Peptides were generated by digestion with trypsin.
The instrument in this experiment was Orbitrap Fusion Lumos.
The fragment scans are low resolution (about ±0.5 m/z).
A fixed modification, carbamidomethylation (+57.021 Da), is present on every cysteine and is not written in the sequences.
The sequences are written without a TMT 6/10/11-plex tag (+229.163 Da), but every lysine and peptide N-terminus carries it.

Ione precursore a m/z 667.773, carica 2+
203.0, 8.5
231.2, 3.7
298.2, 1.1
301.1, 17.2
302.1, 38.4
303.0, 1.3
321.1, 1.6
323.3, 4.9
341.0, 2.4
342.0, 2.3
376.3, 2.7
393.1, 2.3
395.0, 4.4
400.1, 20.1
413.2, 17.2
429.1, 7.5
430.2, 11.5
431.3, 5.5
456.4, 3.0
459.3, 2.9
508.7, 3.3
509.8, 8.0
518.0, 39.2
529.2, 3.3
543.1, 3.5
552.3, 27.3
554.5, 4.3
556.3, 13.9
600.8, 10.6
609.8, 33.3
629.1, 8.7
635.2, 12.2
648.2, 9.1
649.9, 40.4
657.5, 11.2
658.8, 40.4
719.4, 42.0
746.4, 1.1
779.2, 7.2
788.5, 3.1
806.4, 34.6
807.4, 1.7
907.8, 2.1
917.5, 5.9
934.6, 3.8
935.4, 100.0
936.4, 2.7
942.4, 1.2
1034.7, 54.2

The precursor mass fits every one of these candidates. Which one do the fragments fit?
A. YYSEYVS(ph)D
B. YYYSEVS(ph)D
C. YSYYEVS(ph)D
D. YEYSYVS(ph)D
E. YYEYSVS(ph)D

B
Count of matched b and y ions: 8 for A, 11 for B, 8 for C, 7 for D and 9 for E.

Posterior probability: 0.99
Annotation: 935.4 b5, 1034.7 b6, 719.4 b3, 658.8 precursor-H2O²⁺, 518.0 y5-H3PO4, 302.1 y3-H3PO4, 806.4 b4, 400.1 y3, 301.1 y2, 556.3 b2, 203.0 y2-H3PO4, 779.2 y6, 917.5 b5-H2O, 529.2 y4, 788.5 b4-H2O, 936.4 b5 13C, 393.1 b1, 807.4 b4 13C